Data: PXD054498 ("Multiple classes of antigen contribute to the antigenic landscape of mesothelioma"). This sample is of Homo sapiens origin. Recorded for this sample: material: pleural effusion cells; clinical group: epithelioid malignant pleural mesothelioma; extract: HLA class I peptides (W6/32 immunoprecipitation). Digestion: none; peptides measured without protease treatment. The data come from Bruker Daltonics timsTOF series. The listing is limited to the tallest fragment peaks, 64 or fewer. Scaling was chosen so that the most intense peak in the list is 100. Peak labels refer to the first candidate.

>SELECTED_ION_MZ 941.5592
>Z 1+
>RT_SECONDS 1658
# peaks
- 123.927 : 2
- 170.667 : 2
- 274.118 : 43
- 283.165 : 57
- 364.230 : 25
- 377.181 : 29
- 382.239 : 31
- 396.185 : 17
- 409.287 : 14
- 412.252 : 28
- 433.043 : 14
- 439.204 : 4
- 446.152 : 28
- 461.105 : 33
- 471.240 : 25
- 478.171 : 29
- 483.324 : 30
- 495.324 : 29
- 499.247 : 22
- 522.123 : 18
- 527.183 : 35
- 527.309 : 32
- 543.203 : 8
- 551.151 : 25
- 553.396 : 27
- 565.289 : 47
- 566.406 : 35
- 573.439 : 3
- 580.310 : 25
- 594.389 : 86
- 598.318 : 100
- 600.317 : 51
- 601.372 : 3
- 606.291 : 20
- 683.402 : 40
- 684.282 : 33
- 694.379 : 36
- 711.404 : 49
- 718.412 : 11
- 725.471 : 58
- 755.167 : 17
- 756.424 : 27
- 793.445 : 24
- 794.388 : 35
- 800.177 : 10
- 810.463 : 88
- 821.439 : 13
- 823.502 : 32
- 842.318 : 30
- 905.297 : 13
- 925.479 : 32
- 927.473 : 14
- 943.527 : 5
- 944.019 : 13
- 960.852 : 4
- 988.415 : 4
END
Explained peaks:
y7	725.471
b5	499.247
b6	598.318
b7	711.404
b8	810.463
b6-H2O	580.310
b7-NH3	694.379
b8-NH3	793.445
a7	683.402
internal PGKV	382.239
internal PGKVI	495.324
internal PGKVIV	594.389
Candidate sequences: {"SEPGKVIVL": 0.99}
Modifications: none
Molecular formula: C43H76N10O13
Precursor mass error: -7.9 ppm
Matched intensity: 38%
Protein's organism: Homo sapiens
Measured neutral mass: 940.552 Da
Residues whose order the peaks leave open: S1-E2, P3-K5